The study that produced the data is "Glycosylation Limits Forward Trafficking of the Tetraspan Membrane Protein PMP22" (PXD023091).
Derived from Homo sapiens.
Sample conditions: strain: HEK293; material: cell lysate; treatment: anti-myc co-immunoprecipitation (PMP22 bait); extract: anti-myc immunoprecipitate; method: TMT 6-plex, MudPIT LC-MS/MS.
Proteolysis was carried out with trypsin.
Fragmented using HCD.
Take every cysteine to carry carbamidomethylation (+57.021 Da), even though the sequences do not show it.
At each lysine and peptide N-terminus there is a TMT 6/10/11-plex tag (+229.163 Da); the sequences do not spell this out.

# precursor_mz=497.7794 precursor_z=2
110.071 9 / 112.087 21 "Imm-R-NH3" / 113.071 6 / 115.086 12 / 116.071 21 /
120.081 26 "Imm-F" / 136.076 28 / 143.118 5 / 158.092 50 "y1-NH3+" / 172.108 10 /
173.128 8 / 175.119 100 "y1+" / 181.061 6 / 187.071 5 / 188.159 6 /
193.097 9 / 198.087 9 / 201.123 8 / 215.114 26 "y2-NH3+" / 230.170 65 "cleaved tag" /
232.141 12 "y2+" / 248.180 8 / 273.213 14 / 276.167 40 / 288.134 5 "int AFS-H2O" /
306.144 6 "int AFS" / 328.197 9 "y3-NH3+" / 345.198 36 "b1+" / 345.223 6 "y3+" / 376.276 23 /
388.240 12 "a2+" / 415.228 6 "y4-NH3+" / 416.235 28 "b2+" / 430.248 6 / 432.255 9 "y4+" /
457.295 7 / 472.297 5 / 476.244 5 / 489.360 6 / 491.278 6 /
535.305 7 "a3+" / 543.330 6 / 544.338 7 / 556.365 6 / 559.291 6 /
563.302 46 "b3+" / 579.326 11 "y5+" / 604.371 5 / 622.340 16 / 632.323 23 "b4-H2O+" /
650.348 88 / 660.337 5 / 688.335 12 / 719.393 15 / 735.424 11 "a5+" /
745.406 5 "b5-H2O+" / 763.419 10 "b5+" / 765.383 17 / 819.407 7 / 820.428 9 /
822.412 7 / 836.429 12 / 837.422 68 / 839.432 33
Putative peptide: DAFSLGR (99%)
Modified residues: only the fixed ones
Formula: C41[13C]4H72N11[15N]O13
Error: -0.4 ppm
Source protein: Bridge-like lipid transfer protein family member 3A (BLTP3A, Q6BDS2)
Taxon: Homo sapiens
Measured neutral mass: 993.544 Da